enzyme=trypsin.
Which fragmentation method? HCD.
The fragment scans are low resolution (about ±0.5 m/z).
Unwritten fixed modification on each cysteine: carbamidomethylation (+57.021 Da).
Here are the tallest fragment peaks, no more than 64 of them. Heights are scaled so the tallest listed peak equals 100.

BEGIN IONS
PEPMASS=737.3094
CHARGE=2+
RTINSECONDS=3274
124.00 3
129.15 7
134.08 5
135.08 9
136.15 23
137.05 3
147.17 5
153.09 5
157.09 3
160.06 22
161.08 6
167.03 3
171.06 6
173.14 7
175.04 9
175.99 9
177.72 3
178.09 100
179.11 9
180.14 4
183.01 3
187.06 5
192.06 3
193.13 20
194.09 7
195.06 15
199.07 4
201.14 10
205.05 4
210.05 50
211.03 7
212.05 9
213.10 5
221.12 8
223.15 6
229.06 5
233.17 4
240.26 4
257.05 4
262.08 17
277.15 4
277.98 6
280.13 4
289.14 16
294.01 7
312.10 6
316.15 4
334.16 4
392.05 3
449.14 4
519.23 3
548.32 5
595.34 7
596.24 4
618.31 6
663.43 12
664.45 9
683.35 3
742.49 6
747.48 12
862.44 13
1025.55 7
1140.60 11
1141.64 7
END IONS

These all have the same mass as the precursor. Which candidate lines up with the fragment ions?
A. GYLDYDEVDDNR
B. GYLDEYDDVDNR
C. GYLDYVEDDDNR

A

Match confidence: secure
Peak identities:
- immonium Y, 136.15
- a2, 193.13
- y2, 289.14
- y7, 862.44
- y6, 747.48
- y9, 1140.60
- y1, 175.04
- b2, 221.12
- y8, 1025.55
- y9+i, 1141.64
- y5, 618.31
- b3, 334.16
- b3-18, 316.15
- b4, 449.14
- y4, 519.23
- y1-18, 157.09